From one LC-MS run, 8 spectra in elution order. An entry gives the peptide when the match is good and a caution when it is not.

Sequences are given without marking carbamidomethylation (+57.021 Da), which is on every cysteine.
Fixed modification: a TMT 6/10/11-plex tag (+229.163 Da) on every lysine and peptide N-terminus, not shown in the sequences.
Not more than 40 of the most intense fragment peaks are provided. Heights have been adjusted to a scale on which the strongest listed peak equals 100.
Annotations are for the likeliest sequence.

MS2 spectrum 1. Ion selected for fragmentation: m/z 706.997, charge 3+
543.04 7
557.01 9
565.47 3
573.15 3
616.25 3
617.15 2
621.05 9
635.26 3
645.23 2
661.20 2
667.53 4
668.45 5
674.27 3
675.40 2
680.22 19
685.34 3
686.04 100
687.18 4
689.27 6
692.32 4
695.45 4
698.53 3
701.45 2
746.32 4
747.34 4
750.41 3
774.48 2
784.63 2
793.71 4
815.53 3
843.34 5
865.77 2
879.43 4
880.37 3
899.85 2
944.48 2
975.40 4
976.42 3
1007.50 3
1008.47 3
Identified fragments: y6+ = 750.41, y7+ = 879.43, y8+ = 1007.50, b3+ = 616.25, b7+ = 975.40, b8++ = 557.01, b9++ = 621.05, y7+ isotope = 880.37, b7+ isotope = 976.42, y8+ isotope = 1008.47
What it could be:
  CPESQSGHQESEVLM[Oxidation]R	0.99
Cleavages seen: 5 of 15

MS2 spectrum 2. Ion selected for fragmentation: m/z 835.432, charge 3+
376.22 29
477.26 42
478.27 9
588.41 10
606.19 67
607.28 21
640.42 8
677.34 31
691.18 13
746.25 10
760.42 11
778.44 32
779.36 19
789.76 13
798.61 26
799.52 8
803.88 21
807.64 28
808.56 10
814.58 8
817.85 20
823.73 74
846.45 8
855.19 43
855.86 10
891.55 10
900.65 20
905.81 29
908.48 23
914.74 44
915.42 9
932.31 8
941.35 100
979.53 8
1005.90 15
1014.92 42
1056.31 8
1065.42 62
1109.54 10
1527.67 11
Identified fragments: y1+ = 376.22, y2+ = 477.26, y4+ = 677.34, y5+ = 778.44, y6+ = 891.55, b6+ = 908.48, b8+ = 1109.54, b13++ = 807.64, b15++ = 914.74, b17++ = 1014.92, b18++ = 1065.42, y5-H2O+ = 760.42, y14-H2O++ = 846.45, b10-H2O++ = 640.42, y3+ or b9++ = 606.19, b13-H2O++ or y13++ = 798.61, y14++ or b14-H2O++ = 855.19, b17-H2O++ or b17-NH3++ = 1005.90, y2+ isotope = 478.27, y5+ isotope = 779.36
What it could be:
  TTM[Oxidation]ESISNTSTQSLTAETK	0.99
Cleavages seen: 7 of 18

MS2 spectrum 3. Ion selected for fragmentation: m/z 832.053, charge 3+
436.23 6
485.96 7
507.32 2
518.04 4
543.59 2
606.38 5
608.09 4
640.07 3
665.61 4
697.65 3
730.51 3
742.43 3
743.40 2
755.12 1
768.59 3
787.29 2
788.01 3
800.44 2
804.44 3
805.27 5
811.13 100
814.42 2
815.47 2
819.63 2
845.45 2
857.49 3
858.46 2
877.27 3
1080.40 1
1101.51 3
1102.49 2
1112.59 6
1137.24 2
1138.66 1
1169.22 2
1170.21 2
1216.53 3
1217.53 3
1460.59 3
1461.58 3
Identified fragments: y11++ = 640.07, y14++ = 819.63, b5+ = 742.43, b6+ = 857.49, b8+ = 1101.51, b9+ = 1216.53, b11+ = 1460.59, b12++ = 787.29, b5+ isotope = 743.40, b6+ isotope = 858.46, b8+ isotope = 1102.49
What it could be:
  GIINDDEDDEDLM[Oxidation]MASGRPR	0.45
  GIINDDEDDEDLMM[Oxidation]ASGRPR	0.45
These differ only in where the modification sits.

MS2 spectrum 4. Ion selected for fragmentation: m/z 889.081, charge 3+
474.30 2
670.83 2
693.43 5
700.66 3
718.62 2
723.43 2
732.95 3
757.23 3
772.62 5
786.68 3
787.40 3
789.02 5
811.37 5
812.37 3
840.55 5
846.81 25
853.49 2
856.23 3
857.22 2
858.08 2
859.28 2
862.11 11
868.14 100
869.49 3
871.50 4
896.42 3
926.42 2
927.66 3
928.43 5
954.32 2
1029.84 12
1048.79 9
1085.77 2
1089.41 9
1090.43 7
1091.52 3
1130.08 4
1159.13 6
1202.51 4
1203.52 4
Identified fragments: y7+ = 811.37, y8+ = 926.42, y9+ = 1089.41, b7+ = 787.40, b14++ = 789.02, y4-H2O+ = 474.30, y7+ isotope = 812.37, y9+ isotope = 1090.43
What it could be:
  TATVGGAM[Oxidation]M[Oxidation]GSTHIYDMSTVMSR	0.60

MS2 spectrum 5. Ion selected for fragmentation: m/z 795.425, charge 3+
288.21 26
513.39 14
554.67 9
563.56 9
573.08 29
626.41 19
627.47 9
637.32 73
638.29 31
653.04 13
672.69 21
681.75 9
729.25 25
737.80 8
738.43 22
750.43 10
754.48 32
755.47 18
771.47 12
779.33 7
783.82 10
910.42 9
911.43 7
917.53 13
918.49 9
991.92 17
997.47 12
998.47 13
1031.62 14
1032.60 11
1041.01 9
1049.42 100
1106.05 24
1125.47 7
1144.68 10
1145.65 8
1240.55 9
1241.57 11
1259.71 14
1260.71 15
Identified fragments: y2+ = 288.21, y5+ = 637.32, y6+ = 750.43, y7+ = 910.42, y8+ = 997.47, y9+ = 1125.47, y9++ = 563.56, y10+ = 1240.55, b3+ = 513.39, b4+ = 626.41, b5+ = 754.48, b6+ = 917.53, b7+ = 1031.62, b8+ = 1144.68, b8++ = 573.08, b9+ = 1259.71, b11++ = 737.80, b15++ = 991.92, b16++ = 1049.42, b17++ = 1106.05, b4+ isotope = 627.47, y5+ isotope = 638.29, b5+ isotope = 755.47, b6+ isotope = 918.49, b7+ isotope = 1032.60, b8+ isotope = 1145.65
What it could be:
  LAVIQYNLDQSCLPHDIR	0.99
Cleavages seen: 14 of 17

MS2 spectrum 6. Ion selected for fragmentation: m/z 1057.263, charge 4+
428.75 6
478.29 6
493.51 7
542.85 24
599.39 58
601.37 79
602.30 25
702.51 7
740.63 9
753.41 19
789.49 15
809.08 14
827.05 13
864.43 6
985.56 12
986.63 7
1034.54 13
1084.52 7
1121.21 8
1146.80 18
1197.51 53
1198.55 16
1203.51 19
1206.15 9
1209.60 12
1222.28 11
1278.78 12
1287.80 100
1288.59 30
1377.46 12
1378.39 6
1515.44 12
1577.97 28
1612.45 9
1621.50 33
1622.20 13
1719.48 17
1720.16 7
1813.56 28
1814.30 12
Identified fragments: y4+ = 601.37, y5+ = 702.51, y6+ = 789.49, y8+ = 985.56, y8++ = 493.51, y15++ = 827.05, y28++ = 1515.44, b5++ = 428.75, b6++ = 478.29, b7+ = 1084.52, b7++ = 542.85, b8+ = 1197.51, b8++ = 599.39, b11++ = 740.63, b20++ = 1222.28, b21++ = 1287.80, b27++ = 1577.97, b28++ = 1621.50, b30++ = 1719.48, b32++ = 1813.56, y19-H2O++ = 1034.54, y33-H2O++ = 1814.30, b21-H2O++ = 1278.78, b28-H2O++ = 1612.45, y4+ isotope = 602.30, b8+ isotope = 1198.55
What it could be:
  THLCDVEIPGQGPMCESNSTMPGPSLESPVSTPAGK	0.90
Cleavages seen: 12 of 35

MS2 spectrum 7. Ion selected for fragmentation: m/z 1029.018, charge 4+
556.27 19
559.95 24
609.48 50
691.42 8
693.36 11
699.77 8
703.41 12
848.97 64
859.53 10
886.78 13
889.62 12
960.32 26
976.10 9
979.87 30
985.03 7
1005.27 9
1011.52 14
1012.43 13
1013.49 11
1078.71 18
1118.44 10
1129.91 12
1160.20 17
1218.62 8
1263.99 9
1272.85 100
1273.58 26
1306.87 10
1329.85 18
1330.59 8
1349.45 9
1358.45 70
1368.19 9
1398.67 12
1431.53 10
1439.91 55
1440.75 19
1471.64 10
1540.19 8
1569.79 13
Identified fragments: y4+ = 693.36, y18++ = 1078.71, y19++ = 1160.20, y21++ = 1272.85, y21+++ = 848.97, y22++ = 1329.85, y22+++ = 886.78, y23++ = 1358.45, y24++ = 1439.91, y24+++ = 960.32, y26++ = 1540.19, b3+ = 556.27, b4+ = 703.41, b11+ = 1398.67, b13+ = 1569.79, b10-NH3+ = 1218.62, y14++ or b6-H2O+ = 859.53
What it could be:
  NLVFSSSATVYGNPQYLPLDEAHPTGGCTNPYGK	0.90
Cleavages seen: 10 of 33

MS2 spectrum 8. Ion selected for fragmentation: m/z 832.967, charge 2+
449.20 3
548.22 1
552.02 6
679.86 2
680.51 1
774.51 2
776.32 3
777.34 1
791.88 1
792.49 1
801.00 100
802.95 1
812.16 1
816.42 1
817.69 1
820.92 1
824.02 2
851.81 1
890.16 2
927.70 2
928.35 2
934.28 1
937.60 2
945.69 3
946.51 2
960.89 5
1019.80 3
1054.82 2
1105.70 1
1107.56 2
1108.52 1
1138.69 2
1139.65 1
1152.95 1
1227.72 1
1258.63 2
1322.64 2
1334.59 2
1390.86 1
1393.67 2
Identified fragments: y8+ = 945.69, b10+ = 1393.67, y8-H2O+ = 927.70
What it could be:
  ITM[Oxidation]ELFSNIVPR	0.90
Cleavages seen: 2 of 11

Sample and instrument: Species sampled: Homo sapiens. Conditions of this sample: run type: fraction series; strain: Jurkat; material: cells; health: T-cell acute lymphoblastic leukemia cell line; time: 4 hours; tmt channels: vehicle (DMSO) x3, ALV1 1 µM, ALV2 1 µM; fraction: 4. Protein cleavage by trypsin. Setup: Orbitrap Fusion Lumos, CID. Expect fragment mass errors of up to 0.5 m/z.